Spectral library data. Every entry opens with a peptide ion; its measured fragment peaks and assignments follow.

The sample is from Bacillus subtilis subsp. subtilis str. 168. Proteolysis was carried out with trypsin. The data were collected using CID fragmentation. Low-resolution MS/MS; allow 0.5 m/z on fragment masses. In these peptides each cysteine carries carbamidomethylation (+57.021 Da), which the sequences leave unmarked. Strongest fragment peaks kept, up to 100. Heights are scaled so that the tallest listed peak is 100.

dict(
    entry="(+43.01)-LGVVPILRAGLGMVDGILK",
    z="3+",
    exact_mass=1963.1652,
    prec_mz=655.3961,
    productMz=np.array([214.08, 285.20, 313.13, 314.19, 400.25, 412.18, 413.32, 430.33, 510.29, 518.51, 545.42, 551.37, 584.49, 595.49, 610.68, 615.85, 633.96, 637.31, 638.31, 639.39, 641.25, 643.87, 644.54, 694.55, 721.53, 768.13, 775.54, 777.21, 778.09, 796.35, 826.72, 832.44, 833.48, 876.04, 887.50, 888.68, 904.57, 905.19, 909.94, 1019.79]),
    int=np.array([2.01, 4.56, 11.38, 1.64, 1.11, 9.04, 1.02, 1.35, 1.24, 3.01, 1.28, 2.01, 1.31, 3.33, 1.02, 1.37, 1.30, 3.75, 3.22, 1.18, 11.95, 1.53, 2.56, 1.51, 1.22, 1.20, 2.43, 100.00, 3.19, 1.04, 47.63, 4.74, 1.44, 1.53, 1.17, 1.02, 8.58, 8.06, 3.11, 1.75]),
    ion=["b2", "a3", "b3", "", "", "b4", "b4 isotope", "", "", "y15^3+", "", "y16^3+", "", "b12^2+", "", "", "", "", "", "", "", "", "y6", "", "", "", "y7", "y15^2+", "", "", "y16^2+", "y8", "y8 isotope", "", "", "", "y18^2+", "", "b18^2+", ""]
)
Estimated probability: 0.85